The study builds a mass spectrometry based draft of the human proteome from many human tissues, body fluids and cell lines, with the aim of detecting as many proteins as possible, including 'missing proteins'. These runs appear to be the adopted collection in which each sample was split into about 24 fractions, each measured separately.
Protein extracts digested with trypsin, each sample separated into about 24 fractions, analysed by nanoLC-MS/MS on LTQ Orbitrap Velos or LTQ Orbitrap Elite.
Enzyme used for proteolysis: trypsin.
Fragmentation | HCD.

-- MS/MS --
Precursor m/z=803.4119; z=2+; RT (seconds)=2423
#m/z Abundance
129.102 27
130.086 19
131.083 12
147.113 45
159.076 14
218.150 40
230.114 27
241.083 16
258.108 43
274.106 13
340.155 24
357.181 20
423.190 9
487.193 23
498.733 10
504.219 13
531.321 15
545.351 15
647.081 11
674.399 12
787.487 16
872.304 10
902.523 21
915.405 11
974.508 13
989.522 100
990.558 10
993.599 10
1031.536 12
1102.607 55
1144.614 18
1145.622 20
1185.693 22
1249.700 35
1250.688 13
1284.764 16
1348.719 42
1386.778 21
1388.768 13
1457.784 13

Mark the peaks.
147.113 [y1], 545.351 [y4], 989.522 [y8], 1102.607 [y9], 1348.719 [y11], 258.108 [b2], 357.181 [b3], 504.219 [b4], 129.102 [y1-H2O], 130.086 [y1-NH3], 241.083 [b2-NH3], 340.155 [b3-NH3], 487.193 [b4-NH3], 915.405 [b8-NH3], 230.114 [a2]

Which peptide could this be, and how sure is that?
QEVM(+15.99)ISDLEERLK
Conf.: very strong, 99%
Next best: -